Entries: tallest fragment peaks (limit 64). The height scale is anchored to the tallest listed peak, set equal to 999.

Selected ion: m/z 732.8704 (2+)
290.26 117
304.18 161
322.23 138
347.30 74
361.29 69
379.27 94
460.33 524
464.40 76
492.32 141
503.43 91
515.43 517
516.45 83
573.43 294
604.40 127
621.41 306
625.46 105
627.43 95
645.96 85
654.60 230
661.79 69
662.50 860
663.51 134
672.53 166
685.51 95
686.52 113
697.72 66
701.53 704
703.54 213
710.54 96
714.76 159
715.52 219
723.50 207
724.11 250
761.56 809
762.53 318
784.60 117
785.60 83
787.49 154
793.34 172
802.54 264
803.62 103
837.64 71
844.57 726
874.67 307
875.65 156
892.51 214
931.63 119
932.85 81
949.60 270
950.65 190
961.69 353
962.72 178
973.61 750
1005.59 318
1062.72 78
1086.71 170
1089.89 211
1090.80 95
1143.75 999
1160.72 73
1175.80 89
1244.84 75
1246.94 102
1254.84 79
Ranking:
1. [Carbamidomethyl]-YTGLEGDVLGIDR - moderate
Peak assignments:
290.26  y2
460.33  y4
573.43  y5
672.53  y6
787.49  y7
844.57  y8
973.61  y9
1086.71  y10
1143.75  y11
1244.84  y12
322.23  b2
379.27  b3
492.32  b4
621.41  b5
793.34  b7
892.51  b8
1005.59  b9
1062.72  b10
1175.80  b11
304.18  b2-H2O
361.29  b3-H2O
464.40  a4
724.11  precursor-H2O(2+)

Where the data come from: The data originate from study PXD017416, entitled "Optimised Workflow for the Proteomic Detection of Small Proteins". The sample comes from Bacillus subtilis subsp. subtilis str. 168. Digestion was done with trypsin. Precursors were fragmented using CID. MS2 resolution: low (0.5 m/z tolerance).